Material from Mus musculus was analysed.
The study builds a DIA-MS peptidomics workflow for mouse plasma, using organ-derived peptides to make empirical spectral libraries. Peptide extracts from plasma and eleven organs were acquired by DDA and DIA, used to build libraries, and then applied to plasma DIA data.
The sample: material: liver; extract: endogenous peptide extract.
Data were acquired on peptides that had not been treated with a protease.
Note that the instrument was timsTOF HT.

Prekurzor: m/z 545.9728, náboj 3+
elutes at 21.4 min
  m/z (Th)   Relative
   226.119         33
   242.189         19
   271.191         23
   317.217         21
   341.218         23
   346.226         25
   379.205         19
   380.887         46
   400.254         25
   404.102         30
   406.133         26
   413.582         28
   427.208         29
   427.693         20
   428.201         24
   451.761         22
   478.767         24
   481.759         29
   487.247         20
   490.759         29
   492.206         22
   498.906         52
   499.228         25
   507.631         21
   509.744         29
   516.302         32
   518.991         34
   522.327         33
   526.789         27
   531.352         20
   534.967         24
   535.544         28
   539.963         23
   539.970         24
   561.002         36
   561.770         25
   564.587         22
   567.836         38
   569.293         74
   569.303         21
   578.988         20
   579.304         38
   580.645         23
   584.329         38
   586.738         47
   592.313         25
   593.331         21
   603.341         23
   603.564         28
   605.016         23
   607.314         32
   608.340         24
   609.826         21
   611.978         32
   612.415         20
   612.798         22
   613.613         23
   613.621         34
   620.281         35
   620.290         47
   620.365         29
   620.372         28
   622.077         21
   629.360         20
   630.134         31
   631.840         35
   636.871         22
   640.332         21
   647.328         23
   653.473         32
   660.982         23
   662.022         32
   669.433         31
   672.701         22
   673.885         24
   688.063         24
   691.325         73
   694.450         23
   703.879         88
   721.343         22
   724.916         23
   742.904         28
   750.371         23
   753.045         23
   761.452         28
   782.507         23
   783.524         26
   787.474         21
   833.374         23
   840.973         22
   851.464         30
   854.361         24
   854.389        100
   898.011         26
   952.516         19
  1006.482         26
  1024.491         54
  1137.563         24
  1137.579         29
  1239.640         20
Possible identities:
1. TKGLVLGIYAKDKDD [almost certain, 99%]
PTMs: none
Formula: C73H122N18O24
Calculated mass: 1634.8879 Da
Share of listed intensity explained: 23%
Species: Mus musculus
Measured neutral mass: 1634.897 Da
Fragment ions:
b4 400.254
y7²⁺ 427.693
int KDKD 487.247
p-H2O³⁺ 539.970
y10²⁺ 569.293
y11-H2O²⁺ 609.826
b6 612.415
y5 620.290
b7 669.433
y6 691.325
y13²⁺ 703.879
b8 782.507
y7 854.389
y9-H2O 1006.482
y9 1024.491
y10 1137.579